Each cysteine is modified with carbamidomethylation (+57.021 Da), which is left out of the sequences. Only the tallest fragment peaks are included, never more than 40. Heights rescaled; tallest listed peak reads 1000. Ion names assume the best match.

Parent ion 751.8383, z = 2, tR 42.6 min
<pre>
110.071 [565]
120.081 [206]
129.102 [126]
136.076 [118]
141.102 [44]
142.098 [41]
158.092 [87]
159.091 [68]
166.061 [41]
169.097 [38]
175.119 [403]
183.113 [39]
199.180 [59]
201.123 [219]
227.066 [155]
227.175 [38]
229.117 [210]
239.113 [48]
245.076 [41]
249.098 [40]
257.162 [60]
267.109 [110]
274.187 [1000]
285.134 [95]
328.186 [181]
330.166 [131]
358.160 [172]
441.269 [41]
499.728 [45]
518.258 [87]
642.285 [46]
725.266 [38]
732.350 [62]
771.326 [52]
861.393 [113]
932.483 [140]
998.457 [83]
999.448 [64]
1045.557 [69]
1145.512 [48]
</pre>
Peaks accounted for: 175.119 y1; 274.187 y2; 518.258 y4; 732.350 y6; 861.393 y7; 998.457 y8; 499.728 y8++; 1145.512 y9; 245.076 b2; 358.160 b3; 642.285 b5; 771.326 b6; 158.092 y1-NH3; 257.162 y2-NH3; 227.066 b2-H2O; 330.166 a3; 201.123 internal DI-CO; 229.117 internal DI; 239.113 internal HE-CO; 249.098 internal HE-H2O; 267.109 internal HE; 285.134 internal FH; 110.071 imm(H); 120.081 imm(F)
Match: [+42.0106]-SDIFHEVDEDVR
Posterior probability: 99%
Calculated mass: 1501.6685 Da
Precursor mass error: -4.3 ppm
Cleavages seen: 8 of 11
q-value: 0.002
Neutral mass: 1501.662 Da
Residues whose order the peaks leave open: S1-D2, V7-D8, E9-D10

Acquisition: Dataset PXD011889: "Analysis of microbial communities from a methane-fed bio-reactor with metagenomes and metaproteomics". Conditions of this sample: organism: bioreactor microbial community (Methylocystis, Pseudoxanthomonas, Meiothermus); treatment: methane with selenate as electron acceptor. Proteolytic enzyme: trypsin. The instrument was Q Exactive Plus, and the fragmentation method was HCD.